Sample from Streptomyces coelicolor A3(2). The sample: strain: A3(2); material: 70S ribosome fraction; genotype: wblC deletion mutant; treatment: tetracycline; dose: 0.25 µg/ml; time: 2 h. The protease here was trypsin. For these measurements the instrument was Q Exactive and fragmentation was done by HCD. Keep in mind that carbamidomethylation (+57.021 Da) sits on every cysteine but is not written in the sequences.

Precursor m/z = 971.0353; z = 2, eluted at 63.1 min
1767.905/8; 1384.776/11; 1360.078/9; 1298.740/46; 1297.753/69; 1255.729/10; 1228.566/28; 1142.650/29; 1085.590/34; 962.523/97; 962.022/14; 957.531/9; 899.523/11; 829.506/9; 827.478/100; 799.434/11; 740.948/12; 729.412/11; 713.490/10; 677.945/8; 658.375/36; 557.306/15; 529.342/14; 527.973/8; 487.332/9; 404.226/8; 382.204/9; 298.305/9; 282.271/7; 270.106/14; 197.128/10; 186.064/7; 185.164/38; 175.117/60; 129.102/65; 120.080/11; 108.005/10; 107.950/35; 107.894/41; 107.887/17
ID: ASELRELGNEELLAKLR
Assignment confidence: very likely
Not ruled out: none close
Precursor mass error: -6.7 ppm | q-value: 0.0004 | Protein match: Large ribosomal subunit protein uL29 (rpmC, Q9L0D2) | Residues: 7-23 | Observed mass: 1940.056 Da
Assigned peaks:
y1: 175.117
b3-H2O: 270.106
y4: 487.332
b5: 557.306
y6: 713.490
b7: 799.434
y14^2: 827.478
precursor-H2O^2: 962.022
precursor-NH3^2: 962.523
y10: 1142.650
b11: 1228.566
y11: 1255.729
y12: 1384.776